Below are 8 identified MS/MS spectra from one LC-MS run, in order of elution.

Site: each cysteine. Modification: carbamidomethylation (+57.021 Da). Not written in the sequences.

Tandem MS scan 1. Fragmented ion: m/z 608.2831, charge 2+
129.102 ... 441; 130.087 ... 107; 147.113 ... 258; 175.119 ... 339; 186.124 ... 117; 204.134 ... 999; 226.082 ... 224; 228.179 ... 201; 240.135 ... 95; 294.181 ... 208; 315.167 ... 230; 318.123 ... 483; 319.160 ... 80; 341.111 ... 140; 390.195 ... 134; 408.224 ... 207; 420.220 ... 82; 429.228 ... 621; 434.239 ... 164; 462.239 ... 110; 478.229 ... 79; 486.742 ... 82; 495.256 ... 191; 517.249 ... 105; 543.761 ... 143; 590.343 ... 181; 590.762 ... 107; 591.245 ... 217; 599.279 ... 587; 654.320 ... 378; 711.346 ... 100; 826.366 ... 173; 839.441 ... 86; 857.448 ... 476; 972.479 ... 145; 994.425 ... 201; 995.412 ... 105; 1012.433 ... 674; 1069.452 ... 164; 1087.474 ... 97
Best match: ENDPVRDADGK (prob. 99%)
Precursor error: -0.9 ppm
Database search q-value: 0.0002
Order not fixed by the main ion series: P4-R6
Fragment matches:
129.102,y1-H2O
130.087,y1-NH3
147.113,y1
186.124,y2-H2O
204.134,y2
226.082,b2-H2O
319.160,y3
341.111,b3-H2O
390.195,y4
420.220,y8-H2O++
429.228,y8++
478.229,y9-NH3++
486.742,y9++
543.761,y10++
599.279,precursor-H2O++
654.320,int(PVRDAD)
711.346,b6
826.366,b7
839.441,y8-H2O
857.448,y8
972.479,y9
994.425,b9-H2O
995.412,b9-NH3
1012.433,b9
1069.452,b10

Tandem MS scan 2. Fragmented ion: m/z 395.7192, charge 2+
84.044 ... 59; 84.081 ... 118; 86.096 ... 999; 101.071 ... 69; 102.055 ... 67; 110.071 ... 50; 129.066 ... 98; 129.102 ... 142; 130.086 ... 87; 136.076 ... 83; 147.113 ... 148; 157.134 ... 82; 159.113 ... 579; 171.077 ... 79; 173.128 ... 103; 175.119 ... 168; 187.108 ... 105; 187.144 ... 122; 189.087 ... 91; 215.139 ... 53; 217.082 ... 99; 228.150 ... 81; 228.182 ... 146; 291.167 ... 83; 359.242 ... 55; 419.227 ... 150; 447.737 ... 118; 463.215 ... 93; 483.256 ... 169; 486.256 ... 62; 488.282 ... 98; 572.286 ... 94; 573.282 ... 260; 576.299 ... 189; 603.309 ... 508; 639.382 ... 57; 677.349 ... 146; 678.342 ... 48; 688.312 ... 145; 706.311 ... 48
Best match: LTLGDGSK (prob. 99%)
Precursor error: +0.8 ppm
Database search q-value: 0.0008
Order not fixed by the main ion series: G4-D5, G6-S7
Fragment matches:
84.081,immonium K-NH3
86.096,immonium L/I
129.102,y1-H2O
130.086,y1-NH3
147.113,y1
187.144,a2
215.139,b2
291.167,y3
463.215,y5
576.299,y6
677.349,y7

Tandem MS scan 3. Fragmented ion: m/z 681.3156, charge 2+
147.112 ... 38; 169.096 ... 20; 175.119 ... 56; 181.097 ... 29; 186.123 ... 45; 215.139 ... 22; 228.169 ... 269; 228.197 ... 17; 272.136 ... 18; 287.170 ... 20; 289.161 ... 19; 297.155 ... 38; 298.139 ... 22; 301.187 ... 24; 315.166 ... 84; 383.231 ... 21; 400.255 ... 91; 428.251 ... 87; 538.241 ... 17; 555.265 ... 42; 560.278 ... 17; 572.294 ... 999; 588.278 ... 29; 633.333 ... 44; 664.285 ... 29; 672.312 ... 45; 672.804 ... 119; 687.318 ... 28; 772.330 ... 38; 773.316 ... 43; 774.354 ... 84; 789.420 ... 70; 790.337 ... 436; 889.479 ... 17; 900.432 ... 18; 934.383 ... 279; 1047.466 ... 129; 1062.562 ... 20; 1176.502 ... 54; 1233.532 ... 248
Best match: KGEICSDPWNR (prob. 99%)
Precursor error: -2.0 ppm
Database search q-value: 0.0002
Order not fixed by the main ion series: P8-W9
Fragment matches:
169.096,b2-NH3
175.119,y1
186.123,b2
272.136,y2-NH3
287.170,a3
289.161,y2
297.155,b3-H2O
298.139,b3-NH3
315.166,b3
400.255,a4
428.251,b4
555.265,y4-NH3
572.294,y4
588.278,b5
672.312,precursor-H2O++
672.804,precursor-NH3++
687.318,y5
772.330,b7-H2O
773.316,b7-NH3
774.354,y6
790.337,b7
934.383,y7
1047.466,y8
1176.502,y9
1233.532,y10

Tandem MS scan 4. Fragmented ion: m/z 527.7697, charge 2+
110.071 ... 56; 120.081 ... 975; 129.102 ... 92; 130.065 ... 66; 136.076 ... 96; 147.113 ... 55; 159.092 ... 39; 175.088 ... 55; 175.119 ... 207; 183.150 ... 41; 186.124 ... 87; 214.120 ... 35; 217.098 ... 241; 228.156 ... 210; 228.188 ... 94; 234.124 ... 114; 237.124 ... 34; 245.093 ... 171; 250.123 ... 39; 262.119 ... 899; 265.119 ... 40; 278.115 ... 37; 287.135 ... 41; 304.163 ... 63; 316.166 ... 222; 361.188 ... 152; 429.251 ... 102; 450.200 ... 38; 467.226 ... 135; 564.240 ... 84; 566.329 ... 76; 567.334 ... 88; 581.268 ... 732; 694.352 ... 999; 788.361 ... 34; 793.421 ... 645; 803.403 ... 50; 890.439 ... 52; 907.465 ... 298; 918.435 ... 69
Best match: FNVLNYER (prob. 99%)
Precursor error: +0.5 ppm
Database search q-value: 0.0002
Order not fixed by the main ion series: none
Fragment matches:
120.081,immonium F
136.076,immonium Y
175.119,y1
186.124,int(NV-CO)
214.120,int(NV)
234.124,a2
245.093,b2-NH3
262.119,b2
278.115,int(NY)
287.135,y2-NH3
304.163,y2
361.188,b3
450.200,y3-NH3
467.226,y3
564.240,y4-NH3
581.268,y4
694.352,y5
793.421,y6
890.439,y7-NH3
907.465,y7

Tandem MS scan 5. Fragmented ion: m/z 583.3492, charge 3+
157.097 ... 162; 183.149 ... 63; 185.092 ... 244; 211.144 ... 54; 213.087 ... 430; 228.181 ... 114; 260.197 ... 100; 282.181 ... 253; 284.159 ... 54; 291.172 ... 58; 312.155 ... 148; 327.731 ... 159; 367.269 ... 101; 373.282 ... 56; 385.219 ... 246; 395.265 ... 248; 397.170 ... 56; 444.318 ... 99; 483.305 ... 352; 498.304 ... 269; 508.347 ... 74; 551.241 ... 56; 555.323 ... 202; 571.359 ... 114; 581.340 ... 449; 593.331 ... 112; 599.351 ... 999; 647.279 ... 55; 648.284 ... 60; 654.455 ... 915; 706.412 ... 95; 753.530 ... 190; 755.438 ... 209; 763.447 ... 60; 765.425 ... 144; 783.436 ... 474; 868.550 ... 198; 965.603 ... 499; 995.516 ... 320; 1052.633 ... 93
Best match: RLDLTPSPDVPLAILK (prob. 99%)
Precursor error: +0.8 ppm
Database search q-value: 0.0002
Order not fixed by the main ion series: R1-D3, P11-L12, L15-K16
Fragment matches:
157.097,int(PS-CO)
183.149,int(PL-CO)
185.092,int(PS)
211.144,int(PL)
213.087,int(PD)
260.197,y2
282.181,int(PLA)
291.172,b5-H2O++
312.155,int(PDV)
327.731,y6++
373.282,y3
385.219,b3
395.265,int(PLAI)
397.170,int(PSPD)
444.318,y4
483.305,y9++
498.304,b4
508.347,int(PLAIL)
571.359,a5
581.340,b5-H2O
593.331,int(PDVPLA)
599.351,b5
654.455,y6
753.530,y7
755.438,a7
765.425,b7-H2O
783.436,b7
868.550,y8
965.603,y9
995.516,b9
1052.633,y10

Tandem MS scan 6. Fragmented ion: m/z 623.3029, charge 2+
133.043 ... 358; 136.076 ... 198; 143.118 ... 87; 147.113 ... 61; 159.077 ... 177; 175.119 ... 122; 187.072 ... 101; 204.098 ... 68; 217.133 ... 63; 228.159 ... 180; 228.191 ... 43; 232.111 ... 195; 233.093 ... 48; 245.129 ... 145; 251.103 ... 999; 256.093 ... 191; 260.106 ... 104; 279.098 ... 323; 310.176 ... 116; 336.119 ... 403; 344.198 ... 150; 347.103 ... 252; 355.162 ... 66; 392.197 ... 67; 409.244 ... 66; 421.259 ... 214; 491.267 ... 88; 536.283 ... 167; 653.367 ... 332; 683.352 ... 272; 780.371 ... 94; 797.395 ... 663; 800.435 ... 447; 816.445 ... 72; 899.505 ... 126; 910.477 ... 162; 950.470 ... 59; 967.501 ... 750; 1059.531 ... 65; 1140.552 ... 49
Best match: DACVFPFVYK (prob. 99%)
Precursor error: +1.0 ppm
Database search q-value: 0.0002
Order not fixed by the main ion series: D1-A2, P6-F7
Fragment matches:
133.043,immonium C(cam)
136.076,immonium Y
147.113,y1
159.077,a2
187.072,b2
310.176,y2
344.198,int(VFP)
347.103,b3
392.197,int(FPF)
409.244,y3
491.267,int(VFPF)
653.367,y5
800.435,y6
899.505,y7
1059.531,y8

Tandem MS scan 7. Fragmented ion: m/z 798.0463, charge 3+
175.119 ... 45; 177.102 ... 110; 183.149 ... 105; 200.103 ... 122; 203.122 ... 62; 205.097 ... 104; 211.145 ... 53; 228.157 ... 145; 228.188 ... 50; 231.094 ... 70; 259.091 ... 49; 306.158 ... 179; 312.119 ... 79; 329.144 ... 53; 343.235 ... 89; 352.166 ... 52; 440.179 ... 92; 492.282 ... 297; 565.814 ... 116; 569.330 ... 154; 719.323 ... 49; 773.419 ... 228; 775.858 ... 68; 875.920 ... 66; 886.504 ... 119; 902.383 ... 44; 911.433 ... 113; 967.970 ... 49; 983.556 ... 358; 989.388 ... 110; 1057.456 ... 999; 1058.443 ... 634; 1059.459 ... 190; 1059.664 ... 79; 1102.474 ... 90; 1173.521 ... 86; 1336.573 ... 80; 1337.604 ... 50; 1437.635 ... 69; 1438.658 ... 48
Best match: EEAQLATVLTYALSSHCPDMR (prob. 99%)
Precursor error: -1.2 ppm
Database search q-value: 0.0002
Order not fixed by the main ion series: A3-Q4, T7-V8, S14-D19
Fragment matches:
175.119,y1
231.094,a2
259.091,b2
306.158,y2
312.119,b3-H2O
329.144,int(EAQ)
440.179,b4-H2O
719.323,y12++
775.858,y13++
875.920,y15++
911.433,y16++
967.970,y17++
989.388,y8
1102.474,y9
1173.521,y10
1336.573,y11
1437.635,y12

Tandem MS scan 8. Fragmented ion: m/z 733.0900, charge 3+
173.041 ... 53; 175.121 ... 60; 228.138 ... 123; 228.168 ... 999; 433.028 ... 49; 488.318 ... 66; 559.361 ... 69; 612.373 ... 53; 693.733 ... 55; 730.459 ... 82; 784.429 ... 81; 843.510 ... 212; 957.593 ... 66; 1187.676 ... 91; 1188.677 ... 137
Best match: VQVTAIGDILGSSINGLASLIR (prob. 90%)
Precursor error: +0.2 ppm
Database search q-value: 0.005
Order not fixed by the main ion series: V1-Q2, V3-I6, G7-D8, G11-I14, N15-L17, S19-I21
Fragment matches:
175.121,y1
228.138,b2
488.318,y4
559.361,y5
612.373,b6
784.429,b8
843.510,y8
1187.676,y12

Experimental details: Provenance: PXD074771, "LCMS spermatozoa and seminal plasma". The biological source of the sample is Equus caballus. Proteins were cut into peptides with trypsin. Setup: Q Exactive HF, HCD.